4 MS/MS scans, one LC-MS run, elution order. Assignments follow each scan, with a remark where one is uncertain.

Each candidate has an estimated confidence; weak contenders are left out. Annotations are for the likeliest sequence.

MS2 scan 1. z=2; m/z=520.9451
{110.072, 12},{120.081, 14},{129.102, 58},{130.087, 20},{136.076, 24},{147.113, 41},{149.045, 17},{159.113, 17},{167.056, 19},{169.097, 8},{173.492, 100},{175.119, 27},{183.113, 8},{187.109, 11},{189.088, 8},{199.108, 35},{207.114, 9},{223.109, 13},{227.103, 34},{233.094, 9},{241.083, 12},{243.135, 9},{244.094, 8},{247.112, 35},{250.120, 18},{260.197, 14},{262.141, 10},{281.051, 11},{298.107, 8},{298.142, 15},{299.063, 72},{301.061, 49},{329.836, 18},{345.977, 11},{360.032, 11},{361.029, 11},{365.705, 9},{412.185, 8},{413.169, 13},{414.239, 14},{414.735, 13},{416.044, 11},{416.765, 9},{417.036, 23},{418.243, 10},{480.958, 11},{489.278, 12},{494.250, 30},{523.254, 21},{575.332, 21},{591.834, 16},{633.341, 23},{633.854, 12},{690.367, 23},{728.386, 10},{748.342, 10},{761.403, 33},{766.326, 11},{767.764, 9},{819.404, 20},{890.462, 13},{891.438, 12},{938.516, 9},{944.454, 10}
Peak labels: none made
Best hit: no peptide assigned

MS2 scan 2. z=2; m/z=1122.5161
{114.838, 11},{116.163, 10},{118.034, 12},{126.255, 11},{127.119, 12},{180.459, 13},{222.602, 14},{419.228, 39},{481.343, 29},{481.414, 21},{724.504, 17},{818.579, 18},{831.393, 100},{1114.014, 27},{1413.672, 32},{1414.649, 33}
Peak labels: none made
Best hit: no reliable match

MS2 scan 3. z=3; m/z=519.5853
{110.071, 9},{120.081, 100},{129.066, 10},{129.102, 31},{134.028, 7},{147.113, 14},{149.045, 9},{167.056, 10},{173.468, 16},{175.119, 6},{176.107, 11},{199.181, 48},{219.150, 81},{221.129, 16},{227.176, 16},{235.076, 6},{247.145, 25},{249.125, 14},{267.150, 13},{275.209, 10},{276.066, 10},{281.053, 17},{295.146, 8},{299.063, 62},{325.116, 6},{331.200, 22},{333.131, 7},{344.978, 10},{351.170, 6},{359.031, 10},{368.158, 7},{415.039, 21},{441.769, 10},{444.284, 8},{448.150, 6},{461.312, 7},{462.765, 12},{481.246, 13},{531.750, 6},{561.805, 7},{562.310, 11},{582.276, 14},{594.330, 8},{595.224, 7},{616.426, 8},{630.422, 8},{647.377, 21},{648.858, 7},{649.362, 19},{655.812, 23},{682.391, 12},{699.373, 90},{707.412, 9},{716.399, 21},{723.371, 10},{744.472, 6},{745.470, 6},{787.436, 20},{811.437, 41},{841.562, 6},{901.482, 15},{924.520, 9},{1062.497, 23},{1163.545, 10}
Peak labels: none made
Best hit: no reliable match

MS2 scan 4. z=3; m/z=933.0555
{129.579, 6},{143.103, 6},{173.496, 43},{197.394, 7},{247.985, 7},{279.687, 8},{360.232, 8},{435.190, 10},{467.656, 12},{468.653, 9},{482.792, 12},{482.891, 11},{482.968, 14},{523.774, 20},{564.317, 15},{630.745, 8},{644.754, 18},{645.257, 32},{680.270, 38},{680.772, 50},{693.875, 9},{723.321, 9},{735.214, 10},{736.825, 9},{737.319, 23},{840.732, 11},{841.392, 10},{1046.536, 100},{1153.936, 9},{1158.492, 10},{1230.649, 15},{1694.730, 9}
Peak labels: none made
Best hit: not identified

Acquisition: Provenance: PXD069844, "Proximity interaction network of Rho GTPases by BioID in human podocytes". This sample is of Homo sapiens origin. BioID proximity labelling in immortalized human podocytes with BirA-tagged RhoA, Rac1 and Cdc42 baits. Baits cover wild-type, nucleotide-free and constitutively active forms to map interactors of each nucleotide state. Doxycycline-induced BirA-Rho GTPase, 50 uM biotin 16 h, RIPA lysis, streptavidin pulldown, gel stacking band, trypsin digestion, nanoLC 3 h gradient, Orbitrap Fusion HCD, Mascot search. Recorded for this sample: material: immortalized podocytes, streptavidin pulldown; treatment: BioID bait Rac1; genotype: wild type. Protease used: trypsin. Recorded on Orbitrap Fusion.